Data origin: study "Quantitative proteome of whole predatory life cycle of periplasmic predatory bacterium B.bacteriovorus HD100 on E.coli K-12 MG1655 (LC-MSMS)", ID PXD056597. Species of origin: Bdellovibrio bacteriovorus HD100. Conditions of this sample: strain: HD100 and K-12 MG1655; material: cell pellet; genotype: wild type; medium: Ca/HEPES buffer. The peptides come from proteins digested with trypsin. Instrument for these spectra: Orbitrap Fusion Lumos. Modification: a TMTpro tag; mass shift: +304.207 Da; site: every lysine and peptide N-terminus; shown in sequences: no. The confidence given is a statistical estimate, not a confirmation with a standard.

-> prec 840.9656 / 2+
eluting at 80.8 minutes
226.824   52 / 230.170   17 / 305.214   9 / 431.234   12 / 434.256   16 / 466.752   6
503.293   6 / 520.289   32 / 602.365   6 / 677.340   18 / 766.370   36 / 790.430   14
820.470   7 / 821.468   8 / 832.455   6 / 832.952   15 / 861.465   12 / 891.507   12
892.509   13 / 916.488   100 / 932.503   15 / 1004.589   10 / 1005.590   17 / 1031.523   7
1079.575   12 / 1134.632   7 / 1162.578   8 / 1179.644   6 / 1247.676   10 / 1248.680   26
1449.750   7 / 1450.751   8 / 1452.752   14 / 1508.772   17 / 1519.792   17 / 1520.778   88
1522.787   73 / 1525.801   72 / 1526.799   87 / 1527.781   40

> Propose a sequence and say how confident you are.
ENELAAFVTQVR
Confidence: secure

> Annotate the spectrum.
y4 at 503.293 | y5 at 602.365 | y7 at 820.470 | y8 at 891.507 | y9 at 1004.589 | y11 at 1247.676 | b1 at 434.256 | b3 at 677.340 | b4 at 790.430 | b5 at 861.465 | b6 at 932.503 | b7 at 1079.575 | precursor-NH3(2+) at 832.455 | tag ion at 305.214 | y8+i at 892.509
Another precursor seems to contribute: SMQDPIADMLTR, 2+, precursor 841.43. Ions: y4 at 520.289 | b4 at 766.370 | y8 at 916.488 | y9 at 1031.523 | b8 at 1162.578